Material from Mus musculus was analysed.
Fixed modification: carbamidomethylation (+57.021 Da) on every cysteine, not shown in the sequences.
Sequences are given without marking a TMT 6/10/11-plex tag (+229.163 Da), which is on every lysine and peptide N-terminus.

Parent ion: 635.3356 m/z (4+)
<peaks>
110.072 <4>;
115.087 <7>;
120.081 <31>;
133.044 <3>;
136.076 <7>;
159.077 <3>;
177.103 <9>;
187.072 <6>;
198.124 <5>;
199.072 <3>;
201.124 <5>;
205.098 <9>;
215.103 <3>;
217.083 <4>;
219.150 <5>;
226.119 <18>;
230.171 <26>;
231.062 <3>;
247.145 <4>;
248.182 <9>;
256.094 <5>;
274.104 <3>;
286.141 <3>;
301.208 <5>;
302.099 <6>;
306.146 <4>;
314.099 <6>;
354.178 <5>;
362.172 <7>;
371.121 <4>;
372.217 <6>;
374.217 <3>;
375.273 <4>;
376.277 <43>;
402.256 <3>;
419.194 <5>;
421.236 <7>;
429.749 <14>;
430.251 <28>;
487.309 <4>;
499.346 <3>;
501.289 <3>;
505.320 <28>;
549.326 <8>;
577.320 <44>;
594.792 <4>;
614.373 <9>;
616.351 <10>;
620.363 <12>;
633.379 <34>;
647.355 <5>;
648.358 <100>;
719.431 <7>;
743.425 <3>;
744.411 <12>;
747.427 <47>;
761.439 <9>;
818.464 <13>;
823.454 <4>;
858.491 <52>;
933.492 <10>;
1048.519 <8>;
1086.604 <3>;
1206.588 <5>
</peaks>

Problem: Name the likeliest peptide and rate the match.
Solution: {"AEFAVAN[Deamidated]DTGFVDIPQQEK": "secure, 99%"}

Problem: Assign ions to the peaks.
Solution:
648.358 b4
858.491 y5
747.427 b5
577.320 b3
376.277 y1
633.379 y3
120.081 Imm-F
505.320 y2
430.251 b2
230.171 intact tag
226.119 internal PQ
429.749 y5(2+)
818.464 b6
744.411 y4-NH3
620.363 a4
933.492 b7
616.351 y3-NH3
761.439 y4
177.103 internal GF-CO
205.098 internal GF
1048.519 b8
549.326 a3
362.172 internal FVD
421.236 y5-NH3(2+)
719.431 a5
372.217 y4-H2O(2+)
187.072 internal AN[Deamidated]
302.099 internal AN[Deamidated]D
256.094 internal DTG-H2O
301.208 b1
198.124 internal PQ-CO
219.150 internal FV-CO
419.194 internal GFVD
354.178 internal PQQ
1206.588 b10
306.146 internal TGF
217.083 internal DT
487.309 y2-H2O
247.145 internal FV
1086.604 y7
402.256 a2
199.072 internal DT-H2O
159.077 internal TG
286.141 internal VAN[Deamidated]
215.103 internal VD
231.062 internal N[Deamidated]D
743.425 y4-H2O
274.104 internal DTG

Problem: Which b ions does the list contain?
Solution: b1, b2, b3, b4, b5, b6, b7, b8 and b10.

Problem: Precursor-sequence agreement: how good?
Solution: Taking 635.3337 as the calculated m/z, the error equals +3.1 ppm.

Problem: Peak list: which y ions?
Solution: y1, y2, y3, y4, y5 and y7.